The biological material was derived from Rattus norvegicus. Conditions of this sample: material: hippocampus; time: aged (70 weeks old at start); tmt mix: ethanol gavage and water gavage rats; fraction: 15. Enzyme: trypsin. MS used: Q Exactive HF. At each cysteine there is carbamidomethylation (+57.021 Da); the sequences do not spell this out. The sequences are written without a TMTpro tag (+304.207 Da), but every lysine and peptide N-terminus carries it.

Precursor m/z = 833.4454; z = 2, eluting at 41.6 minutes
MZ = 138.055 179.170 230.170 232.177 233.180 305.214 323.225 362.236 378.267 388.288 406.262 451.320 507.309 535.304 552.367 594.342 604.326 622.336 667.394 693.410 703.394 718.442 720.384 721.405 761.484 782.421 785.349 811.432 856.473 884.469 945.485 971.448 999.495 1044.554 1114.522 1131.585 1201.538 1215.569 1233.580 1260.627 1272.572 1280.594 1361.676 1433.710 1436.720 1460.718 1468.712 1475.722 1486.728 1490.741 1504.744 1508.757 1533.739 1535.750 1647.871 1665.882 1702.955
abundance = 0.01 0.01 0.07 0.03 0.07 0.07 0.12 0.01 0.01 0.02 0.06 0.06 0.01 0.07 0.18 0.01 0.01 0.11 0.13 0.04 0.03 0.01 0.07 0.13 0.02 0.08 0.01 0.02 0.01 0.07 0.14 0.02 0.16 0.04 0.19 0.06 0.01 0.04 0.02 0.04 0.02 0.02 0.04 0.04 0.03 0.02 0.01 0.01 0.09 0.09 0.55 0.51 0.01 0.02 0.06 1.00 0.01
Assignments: 305.214 [intact tag] | 378.267 [a1] | 406.262 [b1] | 451.320 [y1] | 507.309 [a2] | 535.304 [b2] | 552.367 [y2] | 594.342 [a3] | 604.326 [b3-H2O] | 622.336 [b3] | 667.394 [y3] | 693.410 [a4] | 703.394 [b4-H2O] | 721.405 [b4] | 782.421 [y4] | 856.473 [a5] | 884.469 [b5] | 945.485 [y5] | 999.495 [b6] | 1044.554 [y6] | 1114.522 [b7] | 1131.585 [y7] | 1215.569 [b8] | 1260.627 [y8] | 1665.882 [parent]
Best candidate: TQ[Deamidated]SVYDDTK
Confidence in the match: confident, 99%
Alternative assignments: none
Formula: C60[13C]14H118N12[15N]4O26; Error: +0.5 ppm; Matched intensity: 57%; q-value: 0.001; Measured neutral mass: 1664.876 Da; Order taken from the database: none